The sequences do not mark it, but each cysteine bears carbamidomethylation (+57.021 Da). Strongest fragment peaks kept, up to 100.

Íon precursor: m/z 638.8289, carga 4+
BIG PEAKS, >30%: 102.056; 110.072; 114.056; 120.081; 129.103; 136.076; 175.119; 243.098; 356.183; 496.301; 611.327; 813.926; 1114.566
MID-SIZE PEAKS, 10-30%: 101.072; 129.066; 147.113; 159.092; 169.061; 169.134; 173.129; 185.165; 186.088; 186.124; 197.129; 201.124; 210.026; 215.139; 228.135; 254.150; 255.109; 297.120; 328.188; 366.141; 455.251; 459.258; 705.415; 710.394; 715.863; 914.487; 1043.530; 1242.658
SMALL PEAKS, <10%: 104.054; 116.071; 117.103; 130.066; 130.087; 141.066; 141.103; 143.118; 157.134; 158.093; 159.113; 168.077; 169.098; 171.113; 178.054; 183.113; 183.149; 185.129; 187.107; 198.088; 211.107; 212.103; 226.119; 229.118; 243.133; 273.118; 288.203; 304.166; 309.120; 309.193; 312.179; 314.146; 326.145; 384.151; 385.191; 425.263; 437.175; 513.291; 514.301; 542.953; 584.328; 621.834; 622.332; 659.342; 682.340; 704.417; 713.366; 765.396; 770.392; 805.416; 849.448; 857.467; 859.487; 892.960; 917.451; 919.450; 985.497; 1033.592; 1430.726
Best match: (ac)-AELVQGQSAPVGMKAEGFVDALHR, probability 0.99
Explained intensity: 65% | Organism: Homo sapiens | Precursor neutral mass: 2551.286 Da | Order taken from the database: G6-Q7, G12-M13
Explained peaks:
- b2, 243.098
- b3, 356.183
- F immonium, 120.081
- b1, 114.056
- E immonium, 102.056
- y4, 496.301
- y1, 175.119
- y10, 1114.566
- y15²⁺, 813.926
- H immonium, 110.072
- y5, 611.327
- internal-PV-CO, 169.134
- y8, 914.487
- internal-QG, 186.088
- a3, 328.188
- y9, 1043.530
- internal-PVG, 254.150
- Q immonium, 101.072
- internal-EL-CO, 215.139
- internal-PV, 197.129
- y6, 710.394
- internal-VQ, 228.135
- y13²⁺, 715.863
- b4, 455.251
- y11, 1242.658
- internal-GQS-H2O, 255.109
- y2, 312.179
- internal-EL, 243.133
- y17²⁺, 892.960
- internal-AP-CO, 141.103
- y3, 425.263
- internal-PVGM, 385.191
- internal-GFV, 304.166
- y7, 857.467
- y16²⁺, 849.448
- y11²⁺ iso1, 622.332
- y1-NH3, 158.093
- y11²⁺, 621.834
- internal-AL-CO, 157.134
- internal-AP, 169.098
- y15³⁺, 542.953
- y13, 1430.726
- internal-GQS, 273.118
- y19²⁺, 985.497
- y14²⁺, 765.396
- internal-PVGMKA, 584.328
- internal-QGQ, 314.146
- M immonium, 104.054
- y15-NH3²⁺, 805.416
- internal-AL, 185.129

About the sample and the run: Species sampled: Homo sapiens. Recorded for this sample: material: peripheral blood mononuclear cells; treatment: untreated control; extract: nuclear proteins; method: Q Exactive LC-MS/MS. Protease used: trypsin. The peptide ions were fragmented by HCD.